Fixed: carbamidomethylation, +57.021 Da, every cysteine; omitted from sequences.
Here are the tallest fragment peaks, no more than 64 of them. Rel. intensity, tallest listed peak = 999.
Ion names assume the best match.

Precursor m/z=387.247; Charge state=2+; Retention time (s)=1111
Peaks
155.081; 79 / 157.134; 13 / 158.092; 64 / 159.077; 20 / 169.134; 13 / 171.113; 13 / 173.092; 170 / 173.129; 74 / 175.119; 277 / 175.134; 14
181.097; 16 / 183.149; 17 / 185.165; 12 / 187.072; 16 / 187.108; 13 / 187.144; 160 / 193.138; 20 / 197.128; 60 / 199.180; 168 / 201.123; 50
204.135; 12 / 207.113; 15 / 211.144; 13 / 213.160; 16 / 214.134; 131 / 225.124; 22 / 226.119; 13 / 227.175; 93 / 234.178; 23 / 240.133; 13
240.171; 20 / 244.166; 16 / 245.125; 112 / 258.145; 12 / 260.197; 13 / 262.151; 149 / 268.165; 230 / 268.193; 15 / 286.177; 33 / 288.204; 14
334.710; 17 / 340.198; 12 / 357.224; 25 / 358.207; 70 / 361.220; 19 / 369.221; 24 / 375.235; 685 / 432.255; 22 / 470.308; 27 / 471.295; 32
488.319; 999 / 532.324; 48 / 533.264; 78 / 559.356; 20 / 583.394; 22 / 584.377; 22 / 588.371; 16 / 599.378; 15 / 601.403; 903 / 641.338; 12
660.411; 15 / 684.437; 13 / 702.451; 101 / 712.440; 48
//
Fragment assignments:
m/z 175.119: y1 +R
m/z 262.151: y2 +S
m/z 375.235: y3 +L
m/z 488.319: y4 +L
m/z 601.403: y5 +L
m/z 702.451: y6 +T
m/z 173.092: b2 +AT
m/z 286.177: b3 +L
m/z 599.378: b6 +LLS
m/z 158.092: y1-NH3
m/z 245.125: y2-NH3
m/z 357.224: y3-H2O
m/z 358.207: y3-NH3
m/z 470.308: y4-H2O
m/z 471.295: y4-NH3
m/z 583.394: y5-H2O
m/z 584.377: y5-NH3
m/z 684.437: y6-H2O
m/z 155.081: b2-H2O
m/z 268.165: b3-H2O
m/z 173.129: LS-CO internal
m/z 199.180: LL-CO internal
m/z 201.123: LS internal
m/z 227.175: LL internal
Proposed sequence: ATLLLSR [firm, 99%]
Modified residues: none; Chemical formula: C34H64N10O10; Matched intensity: 81%; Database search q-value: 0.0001

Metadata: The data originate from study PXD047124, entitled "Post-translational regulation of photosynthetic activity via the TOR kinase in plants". Sample species: Nicotiana benthamiana. Experimental condition: material: leaf; treatment: biotin labelling; extract: streptavidin enrichment of biotinylated proteins. Digestion: trypsin. Instrument used: Q Exactive. Fragmentation used: HCD.